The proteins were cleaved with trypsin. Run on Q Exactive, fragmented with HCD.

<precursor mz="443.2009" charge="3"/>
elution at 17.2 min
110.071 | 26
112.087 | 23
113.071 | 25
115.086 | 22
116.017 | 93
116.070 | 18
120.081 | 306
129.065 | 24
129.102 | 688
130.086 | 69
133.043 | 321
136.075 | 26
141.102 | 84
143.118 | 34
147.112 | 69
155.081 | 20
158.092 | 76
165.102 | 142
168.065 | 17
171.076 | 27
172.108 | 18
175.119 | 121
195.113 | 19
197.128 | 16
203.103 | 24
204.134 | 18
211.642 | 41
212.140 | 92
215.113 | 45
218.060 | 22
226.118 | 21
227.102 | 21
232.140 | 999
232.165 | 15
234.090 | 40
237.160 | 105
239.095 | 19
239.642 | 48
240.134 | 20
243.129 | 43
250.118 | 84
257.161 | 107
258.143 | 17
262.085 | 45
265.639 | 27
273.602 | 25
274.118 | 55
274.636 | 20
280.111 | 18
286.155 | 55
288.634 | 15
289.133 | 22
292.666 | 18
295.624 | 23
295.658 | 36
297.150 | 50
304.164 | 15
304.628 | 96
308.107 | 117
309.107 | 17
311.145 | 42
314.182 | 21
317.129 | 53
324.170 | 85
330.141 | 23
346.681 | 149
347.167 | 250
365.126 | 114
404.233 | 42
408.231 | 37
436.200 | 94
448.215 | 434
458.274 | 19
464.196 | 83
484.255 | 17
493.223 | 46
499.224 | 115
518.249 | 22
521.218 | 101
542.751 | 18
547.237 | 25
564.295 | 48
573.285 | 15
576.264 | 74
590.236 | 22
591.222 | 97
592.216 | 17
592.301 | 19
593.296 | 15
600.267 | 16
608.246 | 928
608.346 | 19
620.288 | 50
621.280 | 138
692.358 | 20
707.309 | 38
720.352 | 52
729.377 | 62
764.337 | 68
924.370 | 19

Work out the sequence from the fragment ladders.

Taking the precursor at m/z 443.2009 with its charge of 3+, we get a neutral mass of 1326.581 Da.

y series | from C-terminus | start H2O + H+ (19.018):
y1 175.119: +156.101 = R
y2 232.140: +57.021 = G
y3 347.167: +115.027 = D
y4 448.215: +101.048 = T
y5 608.246: +160.031 = C(+57.02)
y6 707.309: +99.063 = V
y7 764.337: +57.028 = G
y8 924.370: +160.033 = C(+57.02)
MH+ minus the last y ion: 403.22 = a gap that this step does not resolve

b ladder, starting at 1.007 for a proton, read from the N-terminus:
b1 129.065: +128.058 = A with the terminal +57.02
b2 257.161: +128.096 = K
b3 404.233: +147.072 = F
b5 621.280: +217.047 = a gap that may be C(+57.02) + G (this step gives no order)
b6 720.352: +99.072 = V

The sequence assigned to this spectrum is [Carbamidomethyl]-AKFC[Carbamidomethyl]GVC[Carbamidomethyl]TDGR, and its computed mass is 1326.581 Da.

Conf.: 85%
Fragment assignments: 112.087 imm(R-NH3), 120.081 b2-H2O++, 129.065 b1, 133.043 imm(C(cam)), 158.092 y1-NH3, 175.119 y1, 215.113 y2-NH3, 218.060 C[Carbamidomethyl]G internal, 232.140 y2, 234.090 C[Carbamidomethyl]T-CO internal, 240.134 b2-NH3, 257.161 b2, 262.085 C[Carbamidomethyl]T internal, 274.118 b4-NH3++, 280.111 FC[Carbamidomethyl]-CO internal, 295.624 y5-H2O++, 304.628 y5++, 308.107 FC[Carbamidomethyl] internal, 311.145 b5++, 317.129 C[Carbamidomethyl]GV internal, 330.141 y3-NH3, 347.167 y3, 365.126 FC[Carbamidomethyl]G internal, 404.233 b3, 436.200 KFC[Carbamidomethyl] internal, 448.215 y4, 464.196 FC[Carbamidomethyl]GV internal, 493.223 KFC[Carbamidomethyl]G internal, 547.237 b4-NH3, 590.236 y5-H2O, 591.222 y5-NH3, 600.267 y10++, 608.246 y5, 621.280 b5, 692.358 a6, 707.309 y6, 720.352 b6, 764.337 y7, 924.370 y8